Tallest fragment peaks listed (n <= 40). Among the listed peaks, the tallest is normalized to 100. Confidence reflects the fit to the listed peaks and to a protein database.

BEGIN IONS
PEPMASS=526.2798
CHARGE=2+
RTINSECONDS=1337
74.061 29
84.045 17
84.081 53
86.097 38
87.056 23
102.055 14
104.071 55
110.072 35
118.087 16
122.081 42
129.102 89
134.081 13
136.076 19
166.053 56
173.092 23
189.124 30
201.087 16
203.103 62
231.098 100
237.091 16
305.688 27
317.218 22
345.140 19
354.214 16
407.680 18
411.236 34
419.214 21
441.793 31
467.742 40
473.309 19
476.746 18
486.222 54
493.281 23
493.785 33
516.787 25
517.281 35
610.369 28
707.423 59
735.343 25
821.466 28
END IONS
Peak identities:
231.10 → b2
203.10 → a2
707.42 → y7
84.08 → K-NH3 immonium
467.74 → b9++
110.07 → H immonium
517.28 → precursor-H2O++
411.24 → y8++
189.12 → y2
74.06 → a1
610.37 → y6
821.47 → y8
305.69 → y6++
735.34 → b7
87.06 → N immonium
317.22 → y3
345.14 → b3
473.31 → y5
84.05 → E-H2O immonium
118.09 → y1
354.21 → y7++
102.06 → E immonium
Putative IDs:
1. TENPHGVKAV - 99%
Chemical formula: C45H74N14O15
Calculated monoisotopic mass: 1050.5458 Da
Share of listed intensity explained: 55%
Cleavages seen: 7 of 9
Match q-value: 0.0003
Source protein: Prolyl 3-hydroxylase 1 (P3H1, Q32P28)
Protein positions: 655-664
Residues whose order the peaks leave open: T1-E2, G6-V7

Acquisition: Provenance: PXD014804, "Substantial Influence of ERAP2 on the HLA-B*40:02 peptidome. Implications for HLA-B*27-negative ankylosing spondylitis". Taxon: Homo sapiens. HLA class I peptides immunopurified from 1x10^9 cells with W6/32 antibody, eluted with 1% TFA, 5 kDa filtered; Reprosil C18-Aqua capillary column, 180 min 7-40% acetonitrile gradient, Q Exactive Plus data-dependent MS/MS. Experimental condition: strain: HMy2.C1R transfected with HLA-B*40:02; material: B lymphoblastoid cells; extract: HLA class I-bound peptides (W6/32 immunoaffinity, acid elution). Enzyme: none (no digestion step). Frag. method: HCD.